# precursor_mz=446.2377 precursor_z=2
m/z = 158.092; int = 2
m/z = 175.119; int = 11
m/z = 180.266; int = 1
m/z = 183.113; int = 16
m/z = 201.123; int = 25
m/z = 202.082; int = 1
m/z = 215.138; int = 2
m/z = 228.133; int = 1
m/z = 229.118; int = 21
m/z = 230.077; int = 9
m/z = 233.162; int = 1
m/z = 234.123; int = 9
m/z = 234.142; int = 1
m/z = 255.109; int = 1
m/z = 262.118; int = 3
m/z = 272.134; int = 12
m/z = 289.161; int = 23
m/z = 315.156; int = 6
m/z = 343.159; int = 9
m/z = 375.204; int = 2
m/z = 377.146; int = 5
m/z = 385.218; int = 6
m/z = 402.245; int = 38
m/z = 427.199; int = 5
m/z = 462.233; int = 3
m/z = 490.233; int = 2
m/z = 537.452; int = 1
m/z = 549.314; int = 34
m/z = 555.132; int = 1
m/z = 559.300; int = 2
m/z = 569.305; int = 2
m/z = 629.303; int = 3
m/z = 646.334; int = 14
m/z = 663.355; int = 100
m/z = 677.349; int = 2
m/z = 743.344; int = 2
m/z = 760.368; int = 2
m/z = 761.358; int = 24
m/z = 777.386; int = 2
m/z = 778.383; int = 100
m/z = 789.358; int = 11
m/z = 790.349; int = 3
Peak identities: 778.383: y6, 663.355: y5, 402.245: y3, 549.314: y4, 201.123: a2, 761.358: y6-NH3, 289.161: y2, 229.118: b2, 646.334: y5-NH3, 272.134: y2-NH3, 175.119: y1, 234.123: int. NF-CO, 343.159: b3, 230.077: int. DN, 385.218: y3-NH3, 377.146: int. DNF, 462.233: a4, 262.118: int. NF, 760.368: y6-H2O, 158.092: y1-NH3, 375.204: int. NFI, 490.233: b4, 202.082: int. DN-CO, 228.133: int. IN
Leading candidate: LDNFINR, 0.99
Chemical formula: C39H62N12O12
Theoretical neutral mass: 890.4610 Da
Residues the ladder does not order: none

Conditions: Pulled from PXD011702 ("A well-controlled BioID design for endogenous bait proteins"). In terms of species, the sample is from Homo sapiens. The study develops a BioID proximity-labelling design for endogenous p53 in which a T2A-BirA* module is knocked into the TP53 locus and a base editor converts T2A cleavage into a p53-BirA* fusion, giving isogenic control and bait populations. Endogenous-design samples are compared with forced overexpression of p53-BirA* and parental controls by label-free quantification after doxorubicin treatment, in biological triplicate. HCT116 cells, doxorubicin 1 µM and biotin 50 µM for 24 h, RIPA lysis, streptavidin bead enrichment of biotinylated proteins, on-bead trypsin digestion, label-free LC-MS/MS on Q Exactive (HCD). Sample conditions: strain: HCT116; material: cells; treatment: doxorubicin and biotin; dose: doxorubicin 1 µM; biotin 50 µM; time: 24 h; medium: McCoy's 5A with dialyzed FBS; extract: streptavidin enrichment of biotinylated proteins. The digest was prepared with trypsin. Spectra were acquired on Q Exactive. The software merged each recognised isotope cluster into one peak at charge 1.